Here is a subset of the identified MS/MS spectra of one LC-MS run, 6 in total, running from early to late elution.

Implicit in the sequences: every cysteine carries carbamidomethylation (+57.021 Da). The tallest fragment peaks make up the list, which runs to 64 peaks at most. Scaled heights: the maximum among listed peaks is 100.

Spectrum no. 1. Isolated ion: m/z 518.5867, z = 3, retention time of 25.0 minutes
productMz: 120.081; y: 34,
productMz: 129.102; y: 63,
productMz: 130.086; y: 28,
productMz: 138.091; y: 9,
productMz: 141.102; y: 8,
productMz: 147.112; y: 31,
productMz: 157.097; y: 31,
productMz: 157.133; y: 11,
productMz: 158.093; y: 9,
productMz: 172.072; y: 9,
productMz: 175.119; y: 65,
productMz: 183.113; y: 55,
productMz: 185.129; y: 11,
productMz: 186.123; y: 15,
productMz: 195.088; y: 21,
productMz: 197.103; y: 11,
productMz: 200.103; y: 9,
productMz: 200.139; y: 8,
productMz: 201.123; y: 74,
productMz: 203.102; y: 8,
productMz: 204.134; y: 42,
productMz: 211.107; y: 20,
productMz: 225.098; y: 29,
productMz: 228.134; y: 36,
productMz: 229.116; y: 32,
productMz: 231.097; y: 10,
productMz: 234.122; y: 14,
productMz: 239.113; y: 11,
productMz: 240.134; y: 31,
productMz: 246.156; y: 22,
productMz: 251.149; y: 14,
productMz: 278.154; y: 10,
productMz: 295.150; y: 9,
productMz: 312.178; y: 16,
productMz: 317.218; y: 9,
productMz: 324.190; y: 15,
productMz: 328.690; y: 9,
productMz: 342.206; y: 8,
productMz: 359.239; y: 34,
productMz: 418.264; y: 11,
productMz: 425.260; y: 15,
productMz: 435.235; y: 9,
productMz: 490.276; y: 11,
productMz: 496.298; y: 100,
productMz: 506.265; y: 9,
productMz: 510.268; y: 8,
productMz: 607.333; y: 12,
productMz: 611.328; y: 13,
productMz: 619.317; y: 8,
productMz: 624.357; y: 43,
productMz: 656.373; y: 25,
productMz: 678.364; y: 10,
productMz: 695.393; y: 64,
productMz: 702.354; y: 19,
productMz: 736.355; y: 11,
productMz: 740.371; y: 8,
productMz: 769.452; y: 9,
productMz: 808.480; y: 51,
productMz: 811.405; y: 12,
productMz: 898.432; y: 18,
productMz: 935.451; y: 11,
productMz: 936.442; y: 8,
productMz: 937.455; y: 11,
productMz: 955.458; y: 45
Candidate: LNFSHGSAEDHLAR
Confidence in the match: 99%
Elemental formula: C66H100N22O22 | Mass error: +0.0 ppm | Cleavages seen: 10 of 13 | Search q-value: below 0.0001
Labelled peaks:
imm. F	120.081
y1-NH3+	158.093
y1+	175.119
a2+	200.139
b2-NH3+	211.107
b2+	228.134
y2+	246.156
y3+	359.239
y4+	496.298
y5+	611.328
y6+	740.371
y7+	811.405
y8+	898.432
y9-H2O+	937.455
y9+	955.458

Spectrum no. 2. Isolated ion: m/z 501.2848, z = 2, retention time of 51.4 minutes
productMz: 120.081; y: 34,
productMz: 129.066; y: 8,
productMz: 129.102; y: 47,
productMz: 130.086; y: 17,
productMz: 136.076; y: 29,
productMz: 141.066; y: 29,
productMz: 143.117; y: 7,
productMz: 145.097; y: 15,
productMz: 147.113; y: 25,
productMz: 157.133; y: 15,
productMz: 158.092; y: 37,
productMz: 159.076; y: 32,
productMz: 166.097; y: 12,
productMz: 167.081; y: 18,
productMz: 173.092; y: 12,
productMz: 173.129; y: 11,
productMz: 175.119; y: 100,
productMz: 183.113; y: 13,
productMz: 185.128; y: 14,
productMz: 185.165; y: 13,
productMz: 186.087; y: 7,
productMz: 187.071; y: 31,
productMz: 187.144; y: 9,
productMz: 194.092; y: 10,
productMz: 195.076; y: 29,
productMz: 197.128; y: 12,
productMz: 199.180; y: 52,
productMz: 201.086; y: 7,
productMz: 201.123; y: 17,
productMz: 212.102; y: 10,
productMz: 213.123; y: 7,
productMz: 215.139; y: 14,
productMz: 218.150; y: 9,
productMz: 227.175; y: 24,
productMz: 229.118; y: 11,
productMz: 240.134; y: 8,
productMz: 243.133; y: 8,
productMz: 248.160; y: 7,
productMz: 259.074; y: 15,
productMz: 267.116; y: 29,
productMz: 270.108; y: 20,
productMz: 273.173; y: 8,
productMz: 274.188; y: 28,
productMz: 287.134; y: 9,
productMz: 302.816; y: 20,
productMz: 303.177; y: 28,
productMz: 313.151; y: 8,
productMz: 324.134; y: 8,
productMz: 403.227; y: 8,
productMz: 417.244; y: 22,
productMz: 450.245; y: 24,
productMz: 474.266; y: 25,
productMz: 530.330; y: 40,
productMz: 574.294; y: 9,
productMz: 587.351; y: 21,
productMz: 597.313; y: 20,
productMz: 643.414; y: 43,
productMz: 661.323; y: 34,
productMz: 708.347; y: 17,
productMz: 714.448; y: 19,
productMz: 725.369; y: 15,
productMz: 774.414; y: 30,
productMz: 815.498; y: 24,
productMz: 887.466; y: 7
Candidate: GETALLLER
Confidence in the match: 99%
Elemental formula: C43H76N12O15 | Mass error: -0.3 ppm | Cleavages seen: 6 of 8 | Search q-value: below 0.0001
Labelled peaks:
y1-NH3+	158.092
a2+	159.076
y1+	175.119
b2+	187.071
b3-H2O+	270.108
y2-NH3+	287.134
y3+	417.244
y4+	530.330
y5+	643.414
y6+	714.448
y7+	815.498
Looks chimeric with: QM[Oxidation]QFFGAR (2+), giving y3+ 303.177, y4+ 450.245, y5+ 597.313, y6+ 725.369

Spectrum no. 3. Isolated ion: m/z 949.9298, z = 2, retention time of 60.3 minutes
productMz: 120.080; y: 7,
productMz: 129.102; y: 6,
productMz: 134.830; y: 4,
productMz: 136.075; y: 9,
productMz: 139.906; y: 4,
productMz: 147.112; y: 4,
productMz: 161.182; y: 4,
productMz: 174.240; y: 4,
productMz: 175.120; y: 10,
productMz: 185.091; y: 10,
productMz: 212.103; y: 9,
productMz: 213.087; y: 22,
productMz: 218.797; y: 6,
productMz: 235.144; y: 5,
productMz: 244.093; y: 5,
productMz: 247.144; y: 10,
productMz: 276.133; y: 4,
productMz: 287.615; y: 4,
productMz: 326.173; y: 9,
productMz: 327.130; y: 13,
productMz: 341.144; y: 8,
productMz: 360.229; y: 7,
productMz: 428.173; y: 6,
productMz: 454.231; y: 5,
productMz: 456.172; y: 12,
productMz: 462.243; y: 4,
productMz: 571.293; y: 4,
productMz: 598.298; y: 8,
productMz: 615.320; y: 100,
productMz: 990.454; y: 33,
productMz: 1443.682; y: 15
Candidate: DPNEPDIQPYDPNTQR
Confidence in the match: 90%
Elemental formula: C80H119N23O31 | Mass error: +0.4 ppm | Cleavages seen: 6 of 15 | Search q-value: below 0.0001
Labelled peaks:
imm. Y	136.075
y1+	175.120
a2+	185.091
internal PN	212.103
b2+	213.087
internal NE	244.093
internal PDI	326.173
b3+	327.130
internal PNE	341.144
internal PDIQ	454.231
b4+	456.172
y5-NH3+	598.298
y5+	615.320
y8+	990.454
y12+	1443.682

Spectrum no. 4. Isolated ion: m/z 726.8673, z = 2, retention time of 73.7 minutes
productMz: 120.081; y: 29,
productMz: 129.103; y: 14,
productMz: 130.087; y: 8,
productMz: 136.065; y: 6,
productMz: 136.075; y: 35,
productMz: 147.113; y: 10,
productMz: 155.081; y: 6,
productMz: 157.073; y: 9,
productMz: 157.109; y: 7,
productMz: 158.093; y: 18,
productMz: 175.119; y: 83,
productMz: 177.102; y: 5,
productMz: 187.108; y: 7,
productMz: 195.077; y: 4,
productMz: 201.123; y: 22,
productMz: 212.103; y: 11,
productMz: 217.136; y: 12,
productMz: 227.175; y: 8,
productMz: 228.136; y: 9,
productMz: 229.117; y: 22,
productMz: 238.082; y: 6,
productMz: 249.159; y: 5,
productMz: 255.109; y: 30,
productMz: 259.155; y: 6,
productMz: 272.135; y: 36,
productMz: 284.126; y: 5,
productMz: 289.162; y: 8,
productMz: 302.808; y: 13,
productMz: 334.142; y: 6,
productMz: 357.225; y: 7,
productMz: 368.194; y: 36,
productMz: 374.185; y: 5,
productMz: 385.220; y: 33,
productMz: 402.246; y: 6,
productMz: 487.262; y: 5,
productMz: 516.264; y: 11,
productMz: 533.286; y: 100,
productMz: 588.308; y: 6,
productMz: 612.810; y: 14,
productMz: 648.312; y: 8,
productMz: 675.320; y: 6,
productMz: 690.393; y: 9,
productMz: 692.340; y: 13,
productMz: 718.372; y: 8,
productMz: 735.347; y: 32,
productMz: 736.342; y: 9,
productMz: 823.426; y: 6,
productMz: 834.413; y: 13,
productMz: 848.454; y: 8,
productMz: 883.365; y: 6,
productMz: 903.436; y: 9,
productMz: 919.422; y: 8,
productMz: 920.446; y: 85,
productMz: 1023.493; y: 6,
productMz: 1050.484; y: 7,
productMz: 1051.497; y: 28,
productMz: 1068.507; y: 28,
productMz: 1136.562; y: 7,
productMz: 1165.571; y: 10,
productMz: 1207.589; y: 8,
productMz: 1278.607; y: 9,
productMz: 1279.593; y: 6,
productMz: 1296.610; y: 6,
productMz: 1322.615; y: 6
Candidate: LDRFSVSDMINR
Confidence in the match: 99%
Elemental formula: C61H101N19O20S | Mass error: +0.7 ppm | Cleavages seen: 9 of 11 | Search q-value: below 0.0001
Labelled peaks:
imm. F	120.081
y1-H2O+	157.109
y1-NH3+	158.093
y1+	175.119
internal SV	187.108
a2+	201.123
internal IN	228.136
b2+	229.117
y2-NH3+	272.135
y2+	289.162
a3+	357.225
b3-NH3+	368.194
b3+	385.220
y3+	402.246
y4-NH3+	516.264
y4+	533.286
y10++	612.810
y5+	648.312
y6+	735.347
y7+	834.413
b8+	920.446
a9+	1023.493
b9+	1051.497
y9+	1068.507
y10-NH3+	1207.589
b11+	1278.607
y11-NH3+	1322.615

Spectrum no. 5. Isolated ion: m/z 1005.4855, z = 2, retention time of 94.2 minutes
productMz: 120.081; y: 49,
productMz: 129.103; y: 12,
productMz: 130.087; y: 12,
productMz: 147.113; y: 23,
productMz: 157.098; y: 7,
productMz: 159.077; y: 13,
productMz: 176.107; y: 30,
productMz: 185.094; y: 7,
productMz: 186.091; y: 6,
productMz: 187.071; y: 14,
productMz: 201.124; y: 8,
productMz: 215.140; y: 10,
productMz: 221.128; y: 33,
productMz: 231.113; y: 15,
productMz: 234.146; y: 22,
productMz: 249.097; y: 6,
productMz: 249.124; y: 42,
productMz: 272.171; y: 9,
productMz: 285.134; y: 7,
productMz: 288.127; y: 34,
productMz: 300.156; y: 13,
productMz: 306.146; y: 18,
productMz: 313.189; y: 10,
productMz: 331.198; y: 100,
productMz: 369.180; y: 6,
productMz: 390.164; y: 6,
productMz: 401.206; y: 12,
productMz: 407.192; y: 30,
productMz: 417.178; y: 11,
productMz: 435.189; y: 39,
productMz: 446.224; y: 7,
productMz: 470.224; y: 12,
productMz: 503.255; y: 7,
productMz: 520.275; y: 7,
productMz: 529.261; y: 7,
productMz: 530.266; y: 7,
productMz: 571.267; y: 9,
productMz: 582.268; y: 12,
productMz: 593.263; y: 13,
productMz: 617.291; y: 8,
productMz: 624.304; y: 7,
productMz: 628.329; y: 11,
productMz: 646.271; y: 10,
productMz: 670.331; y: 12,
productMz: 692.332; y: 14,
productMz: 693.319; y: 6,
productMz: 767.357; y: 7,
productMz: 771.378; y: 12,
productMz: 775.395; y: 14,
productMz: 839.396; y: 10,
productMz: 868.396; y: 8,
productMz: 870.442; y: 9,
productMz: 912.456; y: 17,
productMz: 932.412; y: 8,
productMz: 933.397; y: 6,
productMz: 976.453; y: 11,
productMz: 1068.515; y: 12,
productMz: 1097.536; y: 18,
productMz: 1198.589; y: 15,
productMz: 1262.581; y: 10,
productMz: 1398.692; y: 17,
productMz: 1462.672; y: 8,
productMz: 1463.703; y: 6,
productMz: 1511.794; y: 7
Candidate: FTGEISLTGQHFVM[Oxidation]DPSK
Confidence in the match: 99%
Elemental formula: C89H136N22O29S | Mass error: +0.0 ppm | Cleavages seen: 12 of 17 | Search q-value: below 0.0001
Labelled peaks:
imm. F	120.081
y1-H2O+	129.103
y1-NH3+	130.087
y1+	147.113
internal PS-CO	157.098
internal TG	159.077
internal PS	185.094
internal GE	187.071
internal IS	201.124
internal LT	215.140
a2+	221.128
b2-H2O+	231.113
y2+	234.146
b2+	249.124
internal HF	285.134
internal GEI	300.156
b3+	306.146
y3-H2O+	313.189
y3+	331.198
internal TGEI	401.206
a4+	407.192
b4-H2O+	417.178
b4+	435.189
y4+	446.224
y5-CH4SO+	529.261
b5-H2O+	530.266
y5+	593.263
b6-H2O+	617.291
y6-CH4SO+	628.329
y6+	692.332
y7-CH4SO+	775.395
y7+	839.396
y8-CH4SO+	912.456
y8+	976.453
y10-CH4SO+	1097.536
y11-CH4SO+	1198.589
y11+	1262.581
y14-CH4SO+	1511.794

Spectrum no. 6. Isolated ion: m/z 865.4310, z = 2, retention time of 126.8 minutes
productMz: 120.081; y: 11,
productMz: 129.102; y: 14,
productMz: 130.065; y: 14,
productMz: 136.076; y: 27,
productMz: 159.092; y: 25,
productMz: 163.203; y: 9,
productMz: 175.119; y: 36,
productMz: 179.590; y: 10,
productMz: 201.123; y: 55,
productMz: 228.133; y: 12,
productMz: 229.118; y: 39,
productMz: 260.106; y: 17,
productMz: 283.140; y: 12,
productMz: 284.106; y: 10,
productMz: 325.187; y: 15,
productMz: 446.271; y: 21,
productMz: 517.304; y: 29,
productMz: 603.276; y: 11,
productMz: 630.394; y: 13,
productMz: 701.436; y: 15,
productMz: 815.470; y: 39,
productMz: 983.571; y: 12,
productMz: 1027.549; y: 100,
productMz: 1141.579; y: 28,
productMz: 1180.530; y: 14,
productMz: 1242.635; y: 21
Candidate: DLMGATNPDNALAGTLR
Confidence in the match: 99%
Elemental formula: C71H120N22O26S | Mass error: +0.6 ppm | Cleavages seen: 10 of 16 | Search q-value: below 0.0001
Labelled peaks:
y1+	175.119
a2+	201.123
b2+	229.118
internal MGA	260.106
y4+	446.271
y5+	517.304
y6+	630.394
y7+	701.436
y8+	815.470
y10+	1027.549
y11+	1141.579
y12+	1242.635

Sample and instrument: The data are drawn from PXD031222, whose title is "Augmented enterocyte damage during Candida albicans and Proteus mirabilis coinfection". Species in the dataset: Candida albicans and Proteus mirabilis HI4320. Sample conditions: strain: HI4320; medium: KBM cell culture medium; treatment: none (unconditioned medium); time: 5 h. The enzyme used for digestion was trypsin. Instrument: Q Exactive HF.